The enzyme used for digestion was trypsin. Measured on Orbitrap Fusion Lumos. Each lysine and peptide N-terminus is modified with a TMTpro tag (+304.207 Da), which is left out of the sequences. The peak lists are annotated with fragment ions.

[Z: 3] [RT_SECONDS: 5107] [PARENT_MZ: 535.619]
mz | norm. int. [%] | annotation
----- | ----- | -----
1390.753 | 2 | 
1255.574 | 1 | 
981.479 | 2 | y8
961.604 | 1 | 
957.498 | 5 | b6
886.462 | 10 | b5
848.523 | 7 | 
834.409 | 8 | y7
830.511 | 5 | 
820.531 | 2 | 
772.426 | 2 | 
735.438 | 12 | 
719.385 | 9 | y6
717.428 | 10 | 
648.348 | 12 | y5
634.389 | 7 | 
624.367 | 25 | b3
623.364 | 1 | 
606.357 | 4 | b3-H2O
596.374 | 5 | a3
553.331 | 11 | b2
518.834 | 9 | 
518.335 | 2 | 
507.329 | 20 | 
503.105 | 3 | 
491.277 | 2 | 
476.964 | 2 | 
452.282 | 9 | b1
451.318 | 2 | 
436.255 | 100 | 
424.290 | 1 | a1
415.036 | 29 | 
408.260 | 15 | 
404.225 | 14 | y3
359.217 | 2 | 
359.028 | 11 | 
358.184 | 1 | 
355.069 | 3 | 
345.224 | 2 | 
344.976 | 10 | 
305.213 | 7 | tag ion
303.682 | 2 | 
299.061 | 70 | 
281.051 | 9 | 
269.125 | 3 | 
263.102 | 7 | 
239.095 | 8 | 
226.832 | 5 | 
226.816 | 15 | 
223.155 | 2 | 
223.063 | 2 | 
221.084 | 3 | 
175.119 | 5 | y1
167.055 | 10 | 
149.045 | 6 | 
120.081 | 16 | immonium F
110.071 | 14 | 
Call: FTAFDALMTQR
Conf.: very high
Other contenders: none close
Modified residues: only the fixed ones
Formula: C66[13C]7H114N16[15N]2O20S
Calculated mass: 1603.8353 Da
Explained intensity: 25%
Bonds covered: 8 of 10